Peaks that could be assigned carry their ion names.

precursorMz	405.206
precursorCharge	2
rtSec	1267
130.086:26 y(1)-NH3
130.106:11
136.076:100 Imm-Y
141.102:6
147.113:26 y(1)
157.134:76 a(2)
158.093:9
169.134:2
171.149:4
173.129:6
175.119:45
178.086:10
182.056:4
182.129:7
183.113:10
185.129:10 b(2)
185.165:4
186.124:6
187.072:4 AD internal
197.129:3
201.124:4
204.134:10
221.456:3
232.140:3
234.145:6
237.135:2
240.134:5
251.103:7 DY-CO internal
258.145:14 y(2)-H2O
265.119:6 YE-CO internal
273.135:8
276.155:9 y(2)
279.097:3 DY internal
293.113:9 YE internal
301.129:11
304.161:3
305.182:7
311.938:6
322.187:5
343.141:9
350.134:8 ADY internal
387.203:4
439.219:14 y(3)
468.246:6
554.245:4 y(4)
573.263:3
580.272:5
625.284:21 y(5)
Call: AIADYEK (98%)
Mods: none
Backbone bonds with an ion: 5 of 6
From protein: Neutrophil cytosolic factor 1 (NCF1, A0A9L0QYV6)
Position in protein: 163-169
Taxon: Equus caballus
Precursor neutral mass: 808.397 Da
Residues whose order the peaks leave open: A1-I2

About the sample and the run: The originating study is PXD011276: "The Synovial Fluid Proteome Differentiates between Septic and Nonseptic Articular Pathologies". The biological material was derived from Equus caballus. Conditions of this sample: material: synovial fluid; health: healthy; collection: post mortem, abattoir; extract: ProteoMiner low-abundance protein enrichment, on-bead tryptic digest. Proteins were digested with trypsin. Instrument of acquisition: Q Exactive.